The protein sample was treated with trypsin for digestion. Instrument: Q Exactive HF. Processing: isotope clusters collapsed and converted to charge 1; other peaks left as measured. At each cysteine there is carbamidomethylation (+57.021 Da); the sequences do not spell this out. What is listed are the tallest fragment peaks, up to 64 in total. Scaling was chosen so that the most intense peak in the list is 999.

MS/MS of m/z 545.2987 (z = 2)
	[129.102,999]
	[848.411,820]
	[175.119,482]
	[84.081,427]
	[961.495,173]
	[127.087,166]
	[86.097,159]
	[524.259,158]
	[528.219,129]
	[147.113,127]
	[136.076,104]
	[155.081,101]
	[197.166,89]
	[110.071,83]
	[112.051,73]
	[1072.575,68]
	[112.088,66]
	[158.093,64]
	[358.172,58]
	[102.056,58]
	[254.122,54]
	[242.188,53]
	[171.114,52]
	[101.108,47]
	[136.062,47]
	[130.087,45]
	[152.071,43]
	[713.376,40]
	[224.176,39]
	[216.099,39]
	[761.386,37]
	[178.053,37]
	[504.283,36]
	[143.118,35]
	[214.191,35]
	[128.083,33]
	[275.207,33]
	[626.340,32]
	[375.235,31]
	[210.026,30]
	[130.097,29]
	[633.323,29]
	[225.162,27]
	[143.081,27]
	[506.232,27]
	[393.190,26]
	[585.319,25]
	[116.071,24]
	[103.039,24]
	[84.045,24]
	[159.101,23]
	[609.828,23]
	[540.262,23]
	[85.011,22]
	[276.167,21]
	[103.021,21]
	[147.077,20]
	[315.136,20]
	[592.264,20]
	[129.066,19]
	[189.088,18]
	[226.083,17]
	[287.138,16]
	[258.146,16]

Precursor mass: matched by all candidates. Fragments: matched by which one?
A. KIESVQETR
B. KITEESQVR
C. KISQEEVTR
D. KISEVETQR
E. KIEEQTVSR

Best fit: C

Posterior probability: 99%
Ions assigned: y7 at 848.41, y1 at 175.12, immonium K-NH3 at 84.08, y8 at 961.50, immonium L/I at 86.10, immonium R-NH3 at 112.09, y1-NH3 at 158.09, immonium E at 102.06, b2 at 242.19, a1 at 101.11, b2-H2O at 224.18, y6 at 761.39, y4 at 504.28, a2 at 214.19, y3 at 375.24, y5 at 633.32, b2-NH3 at 225.16, immonium E-H2O at 84.05, y2 at 276.17